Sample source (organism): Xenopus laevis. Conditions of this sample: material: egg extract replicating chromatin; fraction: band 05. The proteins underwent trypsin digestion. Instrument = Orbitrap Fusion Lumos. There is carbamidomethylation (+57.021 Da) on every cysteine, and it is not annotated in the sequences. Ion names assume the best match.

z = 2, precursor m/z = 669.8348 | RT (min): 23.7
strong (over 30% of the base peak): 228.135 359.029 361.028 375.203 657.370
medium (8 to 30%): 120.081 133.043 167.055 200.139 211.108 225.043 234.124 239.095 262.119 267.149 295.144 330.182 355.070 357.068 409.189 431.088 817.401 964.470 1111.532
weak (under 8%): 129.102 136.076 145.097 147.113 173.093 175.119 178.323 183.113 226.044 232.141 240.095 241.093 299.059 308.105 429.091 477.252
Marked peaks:
175.119: y1 +R
232.141: y2 +G
657.370: y7
817.401: y8 +C
964.470: y9 +F
1111.532: y10 +F
228.135: b2 +IN
375.203: b3 +F
211.108: b2-NH3
200.139: a2
234.124: internal NF-CO
262.119: internal NF
267.149: internal FF-CO
295.144: internal FF
308.105: internal FC
409.189: internal NFF
120.081: imm F
133.043: imm C(cam)
Potential peptides:
1. INFFCPGSALGR [0.99]
PTMs: only the fixed ones | Matched intensity: 63% | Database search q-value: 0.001